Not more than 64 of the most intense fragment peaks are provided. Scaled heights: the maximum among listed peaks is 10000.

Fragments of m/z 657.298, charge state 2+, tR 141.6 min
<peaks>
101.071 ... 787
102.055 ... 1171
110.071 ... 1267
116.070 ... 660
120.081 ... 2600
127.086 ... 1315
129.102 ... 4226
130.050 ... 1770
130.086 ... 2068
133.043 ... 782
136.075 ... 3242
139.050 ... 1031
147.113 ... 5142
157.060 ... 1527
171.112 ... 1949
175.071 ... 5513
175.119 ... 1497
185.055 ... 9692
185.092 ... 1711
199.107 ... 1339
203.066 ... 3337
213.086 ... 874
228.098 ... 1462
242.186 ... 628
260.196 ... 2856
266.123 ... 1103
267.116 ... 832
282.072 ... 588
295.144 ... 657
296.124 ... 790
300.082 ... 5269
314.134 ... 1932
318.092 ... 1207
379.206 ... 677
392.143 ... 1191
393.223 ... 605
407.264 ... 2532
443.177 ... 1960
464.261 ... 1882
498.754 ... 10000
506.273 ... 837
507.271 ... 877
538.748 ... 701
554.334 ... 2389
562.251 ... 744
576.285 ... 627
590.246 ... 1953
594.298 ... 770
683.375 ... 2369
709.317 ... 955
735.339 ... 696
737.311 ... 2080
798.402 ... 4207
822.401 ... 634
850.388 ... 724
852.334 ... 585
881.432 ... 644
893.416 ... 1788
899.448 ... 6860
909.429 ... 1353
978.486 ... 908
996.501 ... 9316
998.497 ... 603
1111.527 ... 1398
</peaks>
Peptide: N[Deamidated]SDPTDEFFLK
Posterior probability: 0.99
Theoretical neutral mass: 1312.5823 Da | Share of listed intensity explained: 75% | Organism: Homo sapiens | Neutral mass: 1312.581 Da | Residues the ladder does not order: N1-S2
Peak labels: imm E at 102.06, imm F at 120.08, y1-H2O at 129.10, y1-NH3 at 130.09, y1 at 147.11, int PT-CO at 171.11, a2 at 175.07, b2-H2O at 185.06, int DP-CO at 185.09, int PT at 199.11, b2 at 203.07, int DP at 213.09, y2-H2O at 242.19, y2 at 260.20, int FF at 295.14, int DPT-H2O at 296.12, b3-H2O at 300.08, int DPT at 314.13, b3 at 318.09, int DEF at 392.14, y3 at 407.26, int PTDE at 443.18, y8^2+ at 498.75, y4 at 554.33, int PTDEF at 590.25, y5 at 683.38, int PTDEFF at 737.31, y6 at 798.40, y7-H2O at 881.43, y7 at 899.45, y8-H2O at 978.49, y8 at 996.50, y9 at 1111.53

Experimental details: Source species: Homo sapiens. The sample: material: saphenous vein tissue; clinical group: varicose vein; extract: 4 M guanidine hydrochloride extract. The method of fragmentation was HCD.